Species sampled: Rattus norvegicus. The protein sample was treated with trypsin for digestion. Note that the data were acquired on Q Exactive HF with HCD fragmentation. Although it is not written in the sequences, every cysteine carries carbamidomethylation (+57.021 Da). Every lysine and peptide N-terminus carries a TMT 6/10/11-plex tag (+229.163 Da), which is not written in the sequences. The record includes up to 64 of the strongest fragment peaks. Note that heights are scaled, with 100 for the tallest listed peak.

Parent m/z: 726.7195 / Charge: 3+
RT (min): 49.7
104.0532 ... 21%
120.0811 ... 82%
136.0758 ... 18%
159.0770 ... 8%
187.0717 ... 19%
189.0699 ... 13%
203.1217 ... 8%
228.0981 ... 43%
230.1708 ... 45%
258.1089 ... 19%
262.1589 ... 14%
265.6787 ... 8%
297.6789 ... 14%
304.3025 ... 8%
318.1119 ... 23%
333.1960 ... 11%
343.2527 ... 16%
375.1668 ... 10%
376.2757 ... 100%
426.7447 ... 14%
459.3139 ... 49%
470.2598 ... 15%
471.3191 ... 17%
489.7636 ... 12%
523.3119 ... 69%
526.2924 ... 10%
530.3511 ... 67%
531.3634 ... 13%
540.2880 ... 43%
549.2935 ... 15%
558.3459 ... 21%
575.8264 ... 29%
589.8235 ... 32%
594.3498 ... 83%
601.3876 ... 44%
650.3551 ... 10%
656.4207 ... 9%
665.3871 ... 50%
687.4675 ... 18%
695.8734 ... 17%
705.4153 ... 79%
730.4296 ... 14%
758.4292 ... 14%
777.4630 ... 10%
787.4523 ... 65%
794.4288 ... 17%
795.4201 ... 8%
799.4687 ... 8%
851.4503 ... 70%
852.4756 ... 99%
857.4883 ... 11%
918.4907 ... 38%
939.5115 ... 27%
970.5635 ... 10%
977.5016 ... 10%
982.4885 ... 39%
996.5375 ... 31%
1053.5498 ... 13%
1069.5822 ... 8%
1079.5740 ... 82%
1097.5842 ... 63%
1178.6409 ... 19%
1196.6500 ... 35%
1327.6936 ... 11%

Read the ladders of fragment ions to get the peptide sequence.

From precursor m/z 726.7195 and charge 3+, the neutral mass comes to 2177.137 Da.

For the y series, read from the C-terminus and start from water plus a proton (19.018):
y1 376.2757: +357.2579 = K(+229.16)
y2 523.3119: +147.0362 = M(+15.99)
y3 594.3498: +71.0379 = A
y4 665.3871: +71.0373 = A
y5 794.4288: +129.0417 = E
y6 851.4503: +57.0215 = G
y7 982.4885: +131.0382 = M
Remaining mass between the last y ion and MH+: 1195.66 = a gap, not read here

Stepping through the b ions from the N-terminus, beginning from a proton (1.007):
b1 343.2527: +342.2454 = L/I with the terminal +229.16
b2 471.3191: +128.0664 = Q
b3 558.3459: +87.0268 = S
b4 705.4153: +147.0694 = F
b5 852.4756: +147.0603 = F
b6 939.5115: +87.0359 = S
b7 996.5375: +57.0260 = G
b8 1097.5842: +101.0467 = T
b9 1196.6500: +99.0658 = V
b10 1327.6936: +131.0436 = M

The matched peptide reads LQSFFSGTVMGEAAM[+15.9949]K and has a calculated mass of 2177.127 Da. The ladders do not distinguish L from I.

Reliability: 99%
Ions assigned: 104.0532 Imm-M, 120.0811 Imm-F, 159.0770 internal GT, 187.0717 internal GE, 189.0699 internal MG, 230.1708 cleaved tag, 258.1089 internal GEA, 262.1589 y2++, 265.6787 y3-CH4SO++, 297.6789 y3++, 318.1119 internal MGE, 333.1960 y4++, 343.2527 b1+, 376.2757 y1+, 459.3139 y2-CH4SO+, 471.3191 b2+, 523.3119 y2+, 530.3511 a3+, 558.3459 b3+, 594.3498 y3+, 601.3876 y4-CH4SO+, 665.3871 y4+, 705.4153 b4+, 730.4296 y5-CH4SO+, 787.4523 y6-CH4SO+, 794.4288 y5+, 851.4503 y6+, 852.4756 b5+, 918.4907 y7-CH4SO+, 939.5115 b6+, 982.4885 y7+, 996.5375 b7+, 1069.5822 a8+, 1079.5740 b8-H2O+, 1097.5842 b8+, 1178.6409 b9-H2O+, 1196.6500 b9+, 1327.6936 b10+